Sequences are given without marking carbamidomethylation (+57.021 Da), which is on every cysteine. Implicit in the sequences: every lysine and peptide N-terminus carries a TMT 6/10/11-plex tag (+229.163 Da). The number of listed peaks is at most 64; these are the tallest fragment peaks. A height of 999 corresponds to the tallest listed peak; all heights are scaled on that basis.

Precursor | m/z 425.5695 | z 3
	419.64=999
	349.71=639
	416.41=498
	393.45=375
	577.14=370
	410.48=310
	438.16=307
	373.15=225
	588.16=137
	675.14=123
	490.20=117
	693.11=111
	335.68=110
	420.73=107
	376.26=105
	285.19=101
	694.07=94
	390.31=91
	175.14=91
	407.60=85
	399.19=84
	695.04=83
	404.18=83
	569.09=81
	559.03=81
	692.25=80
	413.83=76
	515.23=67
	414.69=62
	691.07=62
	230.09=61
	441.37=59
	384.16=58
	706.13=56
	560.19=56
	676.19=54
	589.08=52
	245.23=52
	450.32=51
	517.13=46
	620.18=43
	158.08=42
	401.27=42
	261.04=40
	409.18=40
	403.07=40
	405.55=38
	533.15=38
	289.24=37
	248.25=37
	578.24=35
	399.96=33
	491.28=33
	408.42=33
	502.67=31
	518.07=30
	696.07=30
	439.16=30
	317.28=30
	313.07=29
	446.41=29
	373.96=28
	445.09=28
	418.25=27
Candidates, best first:
1) AHMESNK, 95%
Modified residues: only the fixed ones; Error: +1.0 ppm; Intensity explained: 31%; Protein: Nuclear pore complex protein Nup98-Nup96 (Nup98, Q6PFD9); Order taken from the database: A1-H2
Assignments: 285.19 b3^2; 349.71 b4^2; 376.26 y1; 393.45 b5^2; 438.16 b2; 439.16 b2 iso1; 490.20 y2; 491.28 y2 iso1; 569.09 b3; 577.14 y3; 578.24 y3 iso1

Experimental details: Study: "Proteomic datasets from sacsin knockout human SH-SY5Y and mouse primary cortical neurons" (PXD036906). This one is from Mus musculus. Proteolytic enzyme: trypsin. The method of fragmentation was CID. Fragment m/z values are accurate only to about 0.5.